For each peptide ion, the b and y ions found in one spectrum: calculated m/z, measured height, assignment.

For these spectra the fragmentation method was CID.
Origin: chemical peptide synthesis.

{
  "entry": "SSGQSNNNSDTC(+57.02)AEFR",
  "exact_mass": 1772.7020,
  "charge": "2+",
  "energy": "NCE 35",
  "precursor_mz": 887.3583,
  "ms2": [[322.187, 0.51, "y2"], [360.151, 0.10, "b4"], [447.183, 0.05, "b5"], [451.230, 0.42, "y3"], [493.206, 0.01, "y8^2+"], [522.267, 0.42, "y4"], [550.227, 0.01, "y9^2+"], [561.226, 0.05, "b6"], [607.249, 0.01, "y10^2+"], [664.270, 0.05, "y11^2+"], [675.269, 0.09, "b7"], [682.298, 0.63, "y5"], [707.786, 0.15, "y12^2+"], [771.815, 0.15, "y13^2+"], [783.345, 1.00, "y6"], [789.312, 0.14, "b8"], [800.326, 0.65, "y14^2+"], [843.842, 0.20, "y15^2+"], [876.344, 0.06, "b9"], [898.372, 0.51, "y7"], [985.404, 0.95, "y8"], [991.371, 0.24, "b10"], [1092.419, 0.09, "b11"], [1099.447, 0.64, "y9"], [1213.490, 0.50, "y10"], [1252.449, 0.07, "b12"], [1323.487, 0.10, "b13"], [1327.533, 0.42, "y11"], [1414.565, 0.62, "y12"], [1452.529, 0.19, "b14"], [1542.624, 0.01, "y13"], [1599.598, 0.10, "b15"], [1599.645, 0.10, "y14"]]
}

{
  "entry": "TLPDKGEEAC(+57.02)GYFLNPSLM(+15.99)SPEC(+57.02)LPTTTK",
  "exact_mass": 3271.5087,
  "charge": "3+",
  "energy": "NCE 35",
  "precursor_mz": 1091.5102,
  "ms2": [[349.208, 0.02, "y3"], [371.193, 0.01, "b7^2+"], [427.219, 0.01, "b4"], [450.256, 0.02, "y4"], [471.232, 0.01, "b9^2+"], [475.237, 0.01, "y8^2+"], [523.763, 0.03, "y9^2+"], [547.309, 0.35, "y5"], [551.248, 0.01, "b10^2+"], [555.314, 0.01, "b5"], [567.279, 0.02, "y10^2+"], [579.758, 0.01, "b11^2+"], [612.335, 0.03, "b6"], [640.797, 0.02, "y11^2+"], [660.393, 0.06, "y6"], [661.290, 0.04, "b12^2+"], [697.339, 0.03, "y12^2+"], [734.824, 0.03, "b13^2+"], [741.378, 0.16, "b7"], [789.381, 1.00, "y14^2+"], [791.366, 0.09, "b14^2+"], [820.423, 0.06, "y7"], [846.403, 0.34, "y15^2+"], [848.388, 0.13, "b15^2+"], [870.420, 0.07, "b8"], [902.945, 0.13, "y16^2+"], [940.430, 0.03, "b17^2+"], [941.457, 0.11, "b9"], [949.466, 0.04, "y8"], [976.479, 0.24, "y17^2+"], [996.972, 0.11, "b18^2+"], [1046.519, 0.44, "y9"], [1070.490, 0.34, "b19^2+"], [1101.488, 0.03, "b10"], [1114.006, 0.03, "b20^2+"], [1133.551, 0.47, "y10"], [1158.510, 0.04, "b11"], [1162.532, 0.01, "b21^2+"], [1166.536, 0.07, "y20^2+"], [1202.055, 0.07, "y21^2+"], [1227.054, 0.03, "b22^2+"], [1266.576, 0.02, "y22^2+"], [1280.586, 0.38, "y11"], [1307.069, 0.07, "b23^2+"], [1321.573, 0.19, "b12"], [1331.098, 0.01, "y23^2+"], [1359.608, 0.03, "y24^2+"], [1363.611, 0.34, "b24^2+"], [1393.670, 0.08, "y12"], [1423.656, 0.03, "y25^2+"], [1462.661, 0.04, "b26^2+"], [1468.641, 0.09, "b13"], [1480.702, 0.05, "y13"], [1513.185, 0.03, "b27^2+"], [1529.696, 0.16, "y27^2+"], [1563.709, 0.06, "b28^2+"], [1577.755, 0.42, "y14"], [1581.725, 0.20, "b14"], [1586.238, 0.01, "y28^2+"], [1691.798, 0.11, "y15"], [1695.768, 0.33, "b15"], [1804.882, 0.01, "y16"], [1879.853, 0.01, "b17"], [1951.950, 0.01, "y17"], [1992.937, 0.01, "b18"]]
}

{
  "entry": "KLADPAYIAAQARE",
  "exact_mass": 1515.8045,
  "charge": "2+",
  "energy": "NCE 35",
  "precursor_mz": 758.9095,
  "ms2": [[242.186, 0.01, "b2"], [304.162, 0.01, "y2"], [313.223, 0.02, "b3"], [375.199, 0.01, "y3"], [380.205, 0.01, "b7^2+"], [428.250, 0.27, "b4"], [461.243, 0.01, "y8^2+"], [472.266, 0.01, "b9^2+"], [496.762, 0.01, "y9^2+"], [503.257, 0.02, "y4"], [525.303, 0.01, "b5"], [545.288, 0.02, "y10^2+"], [574.294, 0.05, "y5"], [596.340, 0.02, "b6"], [602.801, 0.01, "y11^2+"], [607.332, 0.01, "b12^2+"], [638.320, 0.01, "y12^2+"], [645.331, 0.11, "y6"], [685.383, 0.03, "b13^2+"], [694.862, 0.02, "y13^2+"], [758.416, 0.01, "y7"], [872.488, 0.05, "b8"], [921.479, 0.06, "y8"], [943.525, 0.02, "b9"], [992.516, 0.03, "y9"], [1014.562, 0.01, "b10"], [1089.569, 1.00, "y10"], [1142.620, 0.01, "b11"], [1204.596, 0.07, "y11"], [1213.658, 0.01, "b12"], [1275.633, 0.11, "y12"], [1369.759, 0.01, "b13"], [1388.717, 0.05, "y13"]]
}

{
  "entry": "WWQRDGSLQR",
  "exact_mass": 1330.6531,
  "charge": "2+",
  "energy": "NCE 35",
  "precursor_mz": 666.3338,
  "ms2": [[303.178, 0.02, "y2"], [338.175, 0.01, "y6^2+"], [373.166, 0.05, "b2"], [386.680, 0.01, "b5^2+"], [416.225, 0.05, "y7^2+"], [416.262, 0.05, "y3"], [480.254, 0.04, "y8^2+"], [501.224, 0.04, "b3"], [503.294, 0.03, "y4"], [515.249, 0.01, "b8^2+"], [560.315, 1.00, "y5"], [573.294, 0.06, "y9^2+"], [579.278, 0.02, "b9^2+"], [657.326, 0.54, "b4"], [675.342, 0.21, "y6"], [772.353, 0.94, "b5"], [829.374, 0.03, "b6"], [831.443, 0.01, "y7"], [916.406, 0.04, "b7"], [959.502, 0.01, "y8"], [1029.490, 0.09, "b8"], [1145.581, 0.01, "y9"], [1157.549, 0.27, "b9"]]
}

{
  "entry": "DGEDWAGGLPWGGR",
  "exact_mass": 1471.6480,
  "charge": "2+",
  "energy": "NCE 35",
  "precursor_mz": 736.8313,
  "ms2": [[232.140, 0.01, "y2"], [289.162, 0.08, "y3"], [302.098, 0.02, "b3"], [400.214, 0.01, "y8^2+"], [417.125, 0.05, "b4"], [475.241, 0.03, "y4"], [528.772, 0.02, "y10^2+"], [572.294, 1.00, "y5"], [586.286, 0.04, "y11^2+"], [603.205, 0.11, "b5"], [650.807, 0.02, "y12^2+"], [674.242, 0.22, "b6"], [679.318, 0.04, "y13^2+"], [685.378, 0.09, "y6"], [742.399, 0.08, "y7"], [788.285, 0.05, "b8"], [799.421, 0.54, "y8"], [870.458, 0.32, "y9"], [901.369, 0.54, "b9"], [998.421, 0.02, "b10"], [1056.537, 0.09, "y10"], [1171.564, 0.04, "y11"], [1184.501, 0.07, "b11"], [1241.522, 0.02, "b12"], [1298.544, 0.01, "b13"], [1300.607, 0.01, "y12"]]
}

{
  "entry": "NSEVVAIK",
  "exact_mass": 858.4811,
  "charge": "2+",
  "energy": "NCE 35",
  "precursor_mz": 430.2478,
  "ms2": [[147.113, 0.10, "y1"], [202.082, 0.46, "b2"], [215.655, 0.01, "y4^2+"], [260.197, 0.13, "y2"], [265.189, 0.01, "y5^2+"], [329.710, 0.01, "y6^2+"], [331.125, 0.40, "b3"], [331.234, 0.40, "y3"], [373.226, 0.13, "y7^2+"], [430.193, 0.01, "b4"], [430.302, 0.01, "y4"], [529.262, 0.72, "b5"], [529.371, 0.72, "y5"], [600.299, 0.05, "b6"], [658.413, 1.00, "y6"], [713.383, 0.12, "b7"], [745.445, 0.13, "y7"]]
}

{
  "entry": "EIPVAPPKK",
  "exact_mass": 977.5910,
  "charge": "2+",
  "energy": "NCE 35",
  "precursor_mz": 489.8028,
  "ms2": [[147.113, 0.01, "y1"], [235.160, 0.01, "y4^2+"], [243.134, 0.07, "b2"], [270.679, 0.01, "y5^2+"], [275.208, 0.01, "y2"], [320.213, 0.01, "y6^2+"], [340.187, 0.01, "b3"], [368.739, 1.00, "y7^2+"], [372.261, 0.01, "y3"], [416.750, 0.01, "b8^2+"], [425.281, 0.03, "y8^2+"], [439.255, 0.01, "b4"], [469.313, 0.09, "y4"], [510.292, 0.03, "b5"], [540.350, 0.05, "y5"], [607.345, 0.01, "b6"], [639.419, 0.01, "y6"], [704.398, 0.01, "b7"], [736.472, 0.34, "y7"], [832.493, 0.01, "b8"], [849.556, 0.01, "y8"]]
}

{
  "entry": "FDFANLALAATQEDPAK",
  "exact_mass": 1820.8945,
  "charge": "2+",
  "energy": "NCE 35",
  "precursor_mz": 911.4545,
  "ms2": [[263.103, 0.01, "b2"], [315.203, 0.14, "y3"], [410.171, 0.02, "b3"], [430.211, 0.13, "y8^2+"], [430.230, 0.13, "y4"], [481.208, 0.02, "b4"], [522.272, 0.01, "y10^2+"], [557.791, 0.01, "y11^2+"], [559.272, 0.12, "y5"], [595.251, 0.04, "b5"], [614.333, 0.02, "y12^2+"], [671.354, 0.01, "y13^2+"], [687.331, 0.22, "y6"], [708.335, 0.21, "b6"], [779.372, 0.19, "b7"], [780.407, 0.11, "y15^2+"], [788.378, 0.58, "y7"], [837.920, 0.01, "y16^2+"], [859.416, 0.94, "y8"], [892.456, 0.32, "b8"], [930.453, 1.00, "y9"], [963.493, 0.32, "b9"], [1034.531, 0.26, "b10"], [1043.537, 0.71, "y10"], [1114.574, 0.74, "y11"], [1135.578, 0.11, "b11"], [1227.658, 0.13, "y12"], [1263.637, 0.07, "b12"], [1341.701, 0.12, "y13"], [1392.679, 0.13, "b13"], [1412.738, 0.04, "y14"], [1507.706, 0.16, "b14"], [1559.806, 0.01, "y15"], [1604.759, 0.01, "b15"], [1675.796, 0.04, "b16"]]
}